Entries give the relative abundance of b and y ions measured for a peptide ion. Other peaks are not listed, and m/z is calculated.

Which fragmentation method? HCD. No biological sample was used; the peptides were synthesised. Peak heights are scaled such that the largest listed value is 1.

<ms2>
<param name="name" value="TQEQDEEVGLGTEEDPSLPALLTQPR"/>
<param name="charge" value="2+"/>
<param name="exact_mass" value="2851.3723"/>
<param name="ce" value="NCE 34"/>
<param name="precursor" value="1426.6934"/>
<x>175.119 230.114 272.172 400.230 501.278 602.242 614.362 895.536 1008.620 1192.705 1307.732 1723.886</x>
<I>0.085 0.151 0.179 0.066 0.170 0.074 0.081 0.630 0.056 1.000 0.069 0.111</I>
<ann>"y1" "b2" "y2" "y3" "y4" "b5" "y5" "y8" "y9" "y11" "y12" "y16"</ann>
</ms2>

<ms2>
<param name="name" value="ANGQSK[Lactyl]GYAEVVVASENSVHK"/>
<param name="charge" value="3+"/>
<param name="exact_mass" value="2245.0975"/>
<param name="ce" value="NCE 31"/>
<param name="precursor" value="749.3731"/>
<x>147.113 186.087 243.109 284.172 329.661 371.167 383.240 400.698 436.217 439.704 458.199 470.272 475.222 485.751 535.285 539.744 584.315 584.820 589.278 638.812 649.341 658.315 684.859 688.346 713.358 715.337 766.391 767.381 794.902 800.390 871.427 878.400 894.960 938.476 949.437 970.495 1002.505 1031.016 1050.503 1069.564 1078.480 1168.632 1177.548 1276.617 1297.675 1368.712 1531.775 1588.797</x>
<I>0.192 0.419 0.129 0.382 0.006 0.078 0.047 0.054 0.176 0.005 0.060 0.079 0.062 0.160 0.115 0.097 0.138 0.064 0.078 0.069 0.053 0.101 0.020 0.026 0.247 0.043 0.076 0.002 0.122 0.696 1.000 0.118 0.042 0.107 0.062 0.874 0.028 0.023 0.033 0.509 0.330 0.142 0.197 0.030 0.095 0.077 0.008 0.031</I>
<ann>"y1" "b2" "b3" "y2" "b6²⁺" "b4" "y3" "y7²⁺" "y8²⁺" "b8²⁺" "b5" "y4" "b9²⁺" "y9²⁺" "y10²⁺" "b10²⁺" "y5" "y11²⁺" "b11²⁺" "b12²⁺" "y12²⁺" "b6" "y13²⁺" "b13²⁺" "y6" "b7" "y14²⁺" "b15²⁺" "y15²⁺" "y7" "y8" "b8" "y16²⁺" "y17²⁺" "b9" "y9" "y18²⁺" "y19²⁺" "b20²⁺" "y10" "b10" "y11" "b11" "b12" "y12" "y13" "y14" "y15"</ann>
</ms2>

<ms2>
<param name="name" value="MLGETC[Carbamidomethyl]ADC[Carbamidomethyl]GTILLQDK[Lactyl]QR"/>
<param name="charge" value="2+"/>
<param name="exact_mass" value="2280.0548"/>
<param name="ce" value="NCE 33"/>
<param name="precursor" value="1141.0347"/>
<x>175.119 245.132 302.153 303.178 431.196 503.294 532.244 618.321 746.379 859.463 972.547 1085.631 1186.679 1243.700</x>
<I>0.260 0.219 0.156 0.135 0.071 0.544 0.044 0.419 0.633 0.826 1.000 0.422 0.261 0.580</I>
<ann>"y1" "b2" "b3" "y2" "b4" "y3" "b5" "y4" "y5" "y6" "y7" "y8" "y9" "y10"</ann>
</ms2>

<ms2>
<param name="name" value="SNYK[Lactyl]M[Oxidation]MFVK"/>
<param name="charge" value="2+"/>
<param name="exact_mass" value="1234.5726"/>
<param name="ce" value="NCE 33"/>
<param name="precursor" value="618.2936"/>
<x>147.113 202.082 246.181 365.146 393.250 436.224 517.756 671.326 871.442 1034.505</x>
<I>0.767 0.970 0.212 0.226 0.317 0.058 0.161 1.000 0.552 0.450</I>
<ann>"y1" "b2" "y2" "b3" "y3" "y6²⁺" "y7²⁺" "y5" "y6" "y7"</ann>
</ms2>

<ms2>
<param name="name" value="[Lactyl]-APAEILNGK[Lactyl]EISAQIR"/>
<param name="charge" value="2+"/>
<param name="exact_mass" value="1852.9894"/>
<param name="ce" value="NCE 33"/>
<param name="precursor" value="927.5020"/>
<x>144.066 175.119 241.118 288.203 312.155 416.262 441.198 487.299 554.282 574.331 667.366 687.415 781.409 816.457 838.430 855.973 1016.573 1038.547 1073.595 1187.638 1300.722 1413.806 1542.849 1613.886</x>
<I>0.006 0.198 0.285 0.103 0.399 0.138 1.000 0.210 0.354 0.502 0.068 0.230 0.009 0.298 0.077 0.010 0.151 0.013 0.544 0.781 0.642 0.203 0.062 0.026</I>
<ann>"b1" "y1" "b2" "y2" "b3" "y3" "b4" "y4" "b5" "y5" "b6" "y6" "b7" "y7" "b8" "y15²⁺" "y8" "b9" "y9" "y10" "y11" "y12" "y13" "y14"</ann>
</ms2>

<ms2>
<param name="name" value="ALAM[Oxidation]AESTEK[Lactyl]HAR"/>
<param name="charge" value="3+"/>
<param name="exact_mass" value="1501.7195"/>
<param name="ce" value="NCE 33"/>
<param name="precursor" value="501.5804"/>
<x>175.119 185.128 192.111 246.156 256.166 292.169 356.690 383.215 403.201 407.214 450.730 474.238 515.252 550.770 583.331 603.281 624.288 659.806 712.374 813.421 900.453 1029.496 1100.533 1247.568</x>
<I>0.322 0.665 0.049 0.298 0.210 0.143 0.015 0.413 0.030 0.085 0.278 0.021 0.166 0.521 0.390 0.020 0.291 0.294 0.290 0.311 1.000 0.506 0.813 0.015</I>
<ann>"y1" "b2" "y3²⁺" "y2" "b3" "y4²⁺" "y5²⁺" "y3" "b4" "y6²⁺" "y7²⁺" "b5" "y8²⁺" "y9²⁺" "y4" "b6" "y10²⁺" "y11²⁺" "y5" "y6" "y7" "y8" "y9" "y10"</ann>
</ms2>

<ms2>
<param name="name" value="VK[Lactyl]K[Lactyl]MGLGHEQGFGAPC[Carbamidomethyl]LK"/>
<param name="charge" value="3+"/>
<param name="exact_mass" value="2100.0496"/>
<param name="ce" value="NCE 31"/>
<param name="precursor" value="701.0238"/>
<x>147.113 260.197 300.192 498.271 500.308 562.792 588.317 622.298 631.348 645.339 650.809 655.332 688.370 707.351 728.866 735.862 757.377 801.454 849.429 858.475 921.437 1124.577 1252.635 1300.610 1309.657 1470.716 1513.747 1584.784</x>
<I>0.325 0.160 1.000 0.052 0.523 0.010 0.018 0.018 0.014 0.147 0.209 0.029 0.037 0.015 0.020 0.140 0.088 0.014 0.147 0.030 0.134 0.017 0.005 0.042 0.006 0.015 0.003 0.034</I>
<ann>"y1" "y2" "b2" "b8²⁺" "b3" "b9²⁺" "y5" "y11²⁺" "b4" "y6" "y12²⁺" "b11²⁺" "b5" "y13²⁺" "b12²⁺" "y14²⁺" "b13²⁺" "b6" "y8" "b7" "b16²⁺" "b9" "b10" "y12" "b11" "y14" "b13" "b14"</ann>
</ms2>

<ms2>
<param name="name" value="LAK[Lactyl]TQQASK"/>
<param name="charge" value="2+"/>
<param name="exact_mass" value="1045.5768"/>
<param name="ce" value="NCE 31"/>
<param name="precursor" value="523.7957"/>
<x>147.113 185.128 234.145 305.182 331.677 385.245 431.735 433.241 467.254 486.292 561.299 614.351 662.347 742.409 813.446 862.463 900.479 933.500</x>
<I>0.264 0.310 0.211 0.154 0.024 0.333 0.549 0.139 0.191 0.072 0.153 0.004 1.000 0.011 0.012 0.517 0.018 0.462</I>
<ann>"y1" "b2" "y2" "y3" "y6²⁺" "b3" "y7²⁺" "y4" "y8²⁺" "b4" "y5" "b5" "y6" "b6" "b7" "y7" "b8" "y8"</ann>
</ms2>

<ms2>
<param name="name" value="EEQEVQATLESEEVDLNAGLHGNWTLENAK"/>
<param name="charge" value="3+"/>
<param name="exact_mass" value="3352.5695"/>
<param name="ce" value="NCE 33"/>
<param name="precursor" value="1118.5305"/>
<x>147.113 218.150 259.092 332.193 387.151 461.235 516.194 574.320 585.289 615.262 675.367 705.860 743.321 762.881 814.358 819.423 861.446 876.937 926.471 975.489 990.992 1032.511 1055.514 1099.030 1163.551 1169.570 1220.093 1270.617 1306.135 1339.675 1370.165 1410.712 1524.755 1637.839 1752.866 1851.935 1980.977</x>
<I>0.132 0.170 0.423 0.557 0.740 0.457 0.820 0.306 0.162 0.320 0.432 0.062 0.101 0.160 0.138 0.206 0.229 0.213 0.120 0.139 0.187 1.000 0.086 0.470 0.344 0.718 0.311 0.369 0.349 0.698 0.164 0.373 0.355 0.279 0.438 0.113 0.081</I>
<ann>"y1" "y2" "b2" "y3" "b3" "y4" "b4" "y5" "y10²⁺" "b5" "y6" "y13²⁺" "b6" "y14²⁺" "b7" "y15²⁺" "y7" "y16²⁺" "y17²⁺" "y8" "y18²⁺" "y9" "y19²⁺" "y20²⁺" "y21²⁺" "y10" "y22²⁺" "y23²⁺" "y24²⁺" "y12" "y25²⁺" "y13" "y14" "y15" "y16" "y17" "y18"</ann>
</ms2>